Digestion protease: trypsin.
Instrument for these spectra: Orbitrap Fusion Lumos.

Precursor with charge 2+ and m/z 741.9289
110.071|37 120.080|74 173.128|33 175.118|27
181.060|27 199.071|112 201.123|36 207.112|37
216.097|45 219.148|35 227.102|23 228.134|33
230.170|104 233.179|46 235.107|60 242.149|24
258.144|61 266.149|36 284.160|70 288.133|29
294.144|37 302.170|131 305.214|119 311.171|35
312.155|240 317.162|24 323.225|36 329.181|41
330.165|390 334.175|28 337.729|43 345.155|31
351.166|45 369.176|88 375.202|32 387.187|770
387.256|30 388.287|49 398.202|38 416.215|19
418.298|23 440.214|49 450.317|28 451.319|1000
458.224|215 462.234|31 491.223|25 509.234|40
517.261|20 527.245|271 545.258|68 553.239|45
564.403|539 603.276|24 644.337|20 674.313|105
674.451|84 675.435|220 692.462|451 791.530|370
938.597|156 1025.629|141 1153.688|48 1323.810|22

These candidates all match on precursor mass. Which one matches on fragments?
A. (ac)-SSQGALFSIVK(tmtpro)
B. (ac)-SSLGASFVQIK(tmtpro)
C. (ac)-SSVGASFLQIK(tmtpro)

Result: B, (ac)-SSLGASFVQIK(tmtpro). Ion types: b and y; matched: 1 for A, 11 for B and 3 for C.

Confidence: 99%
Assigned peaks: 120.08 imm. F, 173.13 int(SL-CO), 199.07 b2-H2O, 201.12 int(SL), 207.11 int(SF-CO), 216.10 int(GAS), 228.13 int(VQ), 235.11 int(SF), 242.15 int(QI), 258.14 int(SLG), 302.17 a3, 305.21 cleaved tag, 312.16 b3-H2O, 329.18 int(SLGA), 330.17 b3, 334.18 int(SFV), 369.18 b4-H2O, 375.20 int(FVQ), 387.19 b4, 440.21 b5-H2O, 451.32 y1, 458.22 b5, 462.23 int(SFVQ), 517.26 a6, 527.25 b6-H2O, 545.26 b6, 564.40 y2, 674.31 b7-H2O, 674.45 y3-H2O, 675.44 y3-NH3, 692.46 y3, 791.53 y4, 938.60 y5, 1025.63 y6, 1153.69 y8